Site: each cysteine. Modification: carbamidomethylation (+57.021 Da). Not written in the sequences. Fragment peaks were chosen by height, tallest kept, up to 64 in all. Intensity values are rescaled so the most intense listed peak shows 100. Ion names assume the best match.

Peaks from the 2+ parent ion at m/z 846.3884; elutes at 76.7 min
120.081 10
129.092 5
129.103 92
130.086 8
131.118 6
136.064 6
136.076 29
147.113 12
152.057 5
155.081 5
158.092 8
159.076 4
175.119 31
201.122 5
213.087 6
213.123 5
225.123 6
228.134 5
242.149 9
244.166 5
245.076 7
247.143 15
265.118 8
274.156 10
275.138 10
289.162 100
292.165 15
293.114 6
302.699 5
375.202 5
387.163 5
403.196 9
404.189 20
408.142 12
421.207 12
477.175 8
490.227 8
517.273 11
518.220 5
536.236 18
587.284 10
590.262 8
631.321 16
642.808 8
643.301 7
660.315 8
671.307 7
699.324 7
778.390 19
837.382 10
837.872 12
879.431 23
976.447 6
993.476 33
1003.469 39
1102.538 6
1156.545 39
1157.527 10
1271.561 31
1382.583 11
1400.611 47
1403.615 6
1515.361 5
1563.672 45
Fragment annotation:
289.162 → y3
1400.611 → y12
1563.672 → y13
1156.545 → y10
993.476 → y9
175.119 → y1
1271.561 → y11
136.076 → imm. Y
879.431 → y8
404.189 → y4
778.390 → y7
536.236 → b4
631.321 → y6
292.165 → b2
421.207 → b3
837.872 → prec-NH3^2
408.142 → int. YED
1382.583 → y12-H2O
517.273 → y5
275.138 → b2-NH3
120.081 → imm. F
274.156 → b2-H2O
837.382 → prec-H2O^2
403.196 → b3-H2O
265.118 → int. YE-CO
158.092 → y1-NH3
490.227 → int. FNID
245.076 → int. ED
976.447 → y9-NH3
1403.615 → b11
293.114 → int. YE
375.202 → int. FNI
387.163 → y4-NH3
518.220 → b4-H2O
228.134 → int. NI
ID: KYEDYNTFNIDGGR
How sure: near certain, 99%
Mods: none
Calculated mass: 1690.7587 Da
Precursor error: +2.1 ppm
Explained intensity: 67%
Backbone bonds with an ion: 12 of 13
Organism: Caenorhabditis elegans
Probable second peptide in the scan: SM[Oxidation]NQLVPETTADVDR [z=2] - b4 477.175, b5 590.262, y9 1003.469, y10 1102.538

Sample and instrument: Organisms in this study: Caenorhabditis elegans and Homo sapiens. The digestion used trypsin. Instrument = Q Exactive HF; fragmentation = HCD.